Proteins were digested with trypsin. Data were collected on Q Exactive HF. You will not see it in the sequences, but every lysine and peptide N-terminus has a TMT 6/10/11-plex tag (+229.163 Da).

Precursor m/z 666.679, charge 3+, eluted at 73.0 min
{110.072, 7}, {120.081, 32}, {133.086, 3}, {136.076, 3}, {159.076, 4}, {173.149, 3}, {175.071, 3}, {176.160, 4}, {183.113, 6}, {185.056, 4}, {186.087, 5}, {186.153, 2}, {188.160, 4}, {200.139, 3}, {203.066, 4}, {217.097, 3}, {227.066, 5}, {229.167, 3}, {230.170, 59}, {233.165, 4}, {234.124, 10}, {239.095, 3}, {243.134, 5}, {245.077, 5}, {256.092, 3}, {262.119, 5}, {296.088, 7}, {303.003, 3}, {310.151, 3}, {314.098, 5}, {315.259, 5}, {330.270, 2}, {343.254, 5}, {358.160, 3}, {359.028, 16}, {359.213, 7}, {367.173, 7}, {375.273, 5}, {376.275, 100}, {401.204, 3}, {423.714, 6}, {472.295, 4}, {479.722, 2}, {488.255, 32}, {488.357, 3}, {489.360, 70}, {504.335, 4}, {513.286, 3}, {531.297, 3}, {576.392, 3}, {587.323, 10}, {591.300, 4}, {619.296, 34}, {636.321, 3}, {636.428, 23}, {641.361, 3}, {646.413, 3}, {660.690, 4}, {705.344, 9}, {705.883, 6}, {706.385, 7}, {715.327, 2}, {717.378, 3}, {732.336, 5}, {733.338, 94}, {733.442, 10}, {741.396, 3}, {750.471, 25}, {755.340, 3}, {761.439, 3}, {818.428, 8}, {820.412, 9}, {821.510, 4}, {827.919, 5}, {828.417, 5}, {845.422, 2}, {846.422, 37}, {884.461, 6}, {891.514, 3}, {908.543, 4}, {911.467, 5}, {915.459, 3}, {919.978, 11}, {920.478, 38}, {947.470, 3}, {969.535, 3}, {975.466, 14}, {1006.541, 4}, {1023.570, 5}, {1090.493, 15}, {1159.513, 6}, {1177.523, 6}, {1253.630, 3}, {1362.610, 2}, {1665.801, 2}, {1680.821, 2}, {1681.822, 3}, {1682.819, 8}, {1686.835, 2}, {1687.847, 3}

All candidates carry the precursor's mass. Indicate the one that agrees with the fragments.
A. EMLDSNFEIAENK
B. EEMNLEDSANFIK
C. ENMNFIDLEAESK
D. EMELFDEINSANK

(B)

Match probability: 99%
Ions assigned:
m/z 120.081: immonium F
m/z 159.076: internal SA
m/z 175.071: internal DS-CO
m/z 185.056: internal DS-H2O
m/z 186.087: internal AN
m/z 203.066: internal DS
m/z 227.066: internal ED-H2O
m/z 230.170: whole tag
m/z 234.124: internal NF-CO
m/z 243.134: internal LE
m/z 245.077: internal ED
m/z 262.119: internal NF
m/z 358.160: internal LED
m/z 359.213: b_1
m/z 376.275: y_1
m/z 488.255: b_2
m/z 489.360: y_2
m/z 591.300: a_3
m/z 619.296: b_3
m/z 636.428: y_3
m/z 705.344: a_4
m/z 715.327: b_4-H2O
m/z 733.338: b_4
m/z 733.442: y_4-NH3
m/z 750.471: y_4
m/z 818.428: a_5
m/z 820.412: y_12++
m/z 821.510: y_5
m/z 828.417: b_5-H2O
m/z 846.422: b_5
m/z 891.514: y_6-NH3
m/z 908.543: y_6
m/z 947.470: a_6
m/z 975.466: b_6
m/z 1006.541: y_7-NH3
m/z 1023.570: y_7
m/z 1090.493: b_7
m/z 1159.513: b_8-H2O
m/z 1177.523: b_8
m/z 1362.610: b_10